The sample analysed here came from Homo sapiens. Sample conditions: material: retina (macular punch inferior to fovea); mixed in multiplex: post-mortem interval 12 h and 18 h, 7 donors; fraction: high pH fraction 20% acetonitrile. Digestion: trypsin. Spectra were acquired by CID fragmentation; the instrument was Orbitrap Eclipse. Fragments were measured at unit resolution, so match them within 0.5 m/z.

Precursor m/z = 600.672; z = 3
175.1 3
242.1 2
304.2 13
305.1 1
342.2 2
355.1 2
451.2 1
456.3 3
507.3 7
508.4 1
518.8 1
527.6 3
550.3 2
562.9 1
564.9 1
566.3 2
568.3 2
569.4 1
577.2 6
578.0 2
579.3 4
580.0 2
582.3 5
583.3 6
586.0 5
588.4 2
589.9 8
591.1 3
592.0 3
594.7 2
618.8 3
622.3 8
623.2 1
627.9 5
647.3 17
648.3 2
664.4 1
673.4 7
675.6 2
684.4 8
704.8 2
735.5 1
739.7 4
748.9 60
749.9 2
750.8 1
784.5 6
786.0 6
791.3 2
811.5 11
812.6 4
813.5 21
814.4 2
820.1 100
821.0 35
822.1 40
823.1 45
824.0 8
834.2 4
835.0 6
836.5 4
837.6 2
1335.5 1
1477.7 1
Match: [+304.2071]-SDDK[+304.2071]VTLEER
Estimated probability: 99%
Lower-ranked matches: none found
Modified residues: a TMTpro tag on the N-terminus and a TMTpro tag on K4; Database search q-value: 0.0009; Protein match: Complement C3 (C3, P01024); Species: Homo sapiens; Order not fixed by the main ion series: K4-V5
Matched peaks: 175.1: y1 | 304.2: y2 | 589.9: y7^2+ | 704.8: y9^2+ | 507.3: b2 | 622.3: b3 | 577.2: b5^2+ | 627.9: b6^2+ | 684.4: b7^2+ | 748.9: b8^2+ | 813.5: b9^2+ | 618.8: b6-18^2+ | 675.6: b7-18^2+ | 647.3: y5 or y8^2+ | 594.7: precursor-18^3+ | 508.4: b2 13C | 623.2: b3 13C